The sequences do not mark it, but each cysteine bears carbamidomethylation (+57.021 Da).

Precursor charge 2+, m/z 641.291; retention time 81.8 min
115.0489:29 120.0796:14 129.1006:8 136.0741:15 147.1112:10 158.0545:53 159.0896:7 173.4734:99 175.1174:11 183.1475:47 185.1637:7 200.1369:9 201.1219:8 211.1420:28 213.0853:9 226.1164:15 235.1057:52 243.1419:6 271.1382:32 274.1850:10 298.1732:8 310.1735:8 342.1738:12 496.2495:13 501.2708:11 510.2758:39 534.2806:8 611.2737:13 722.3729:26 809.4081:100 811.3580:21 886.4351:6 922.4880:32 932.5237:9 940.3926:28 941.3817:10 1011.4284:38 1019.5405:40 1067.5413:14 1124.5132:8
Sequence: (+43.01)-NIAEAEDWYK [90%]
Calculated mass: 1280.5673 Da
Share of listed intensity explained: 30%
Bond coverage: 8 of 9
Stretches of unproven order: A5-E6
Fragment matches:
115.0489 29 unknown
120.0796 14 unknown
129.1006 8 y1-H2O
136.0741 15 Imm-Y
147.1112 10 y1
158.0545 53 b1
159.0896 7 Imm-W
173.4734 99 unknown
175.1174 11 unknown
183.1475 47 unknown
185.1637 7 unknown
200.1369 9 unknown
201.1219 8 unknown
211.1420 28 unknown
213.0853 9 unknown
226.1164 15 unknown
235.1057 52 unknown
243.1419 6 a2
271.1382 32 b2
274.1850 10 unknown
298.1732 8 unknown
310.1735 8 y2
342.1738 12 b3
496.2495 13 y3
501.2708 11 unknown
510.2758 39 unknown
534.2806 8 unknown
611.2737 13 y4
722.3729 26 unknown
809.4081 100 unknown
811.3580 21 y6
886.4351 6 unknown
922.4880 32 unknown
932.5237 9 unknown
940.3926 28 y7
941.3817 10 unknown
1011.4284 38 y8
1019.5405 40 unknown
1067.5413 14 unknown
1124.5132 8 y9

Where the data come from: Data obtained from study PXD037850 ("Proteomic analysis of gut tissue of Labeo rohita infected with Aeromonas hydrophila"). The sample was sourced from Labeo rohita. Sample conditions: material: intestine tissue; treatment: vehicle (PBS injection); time: 48 hours post infection. Proteins were proteolysed with trypsin. Recorded with HCD fragmentation (instrument: Orbitrap Fusion).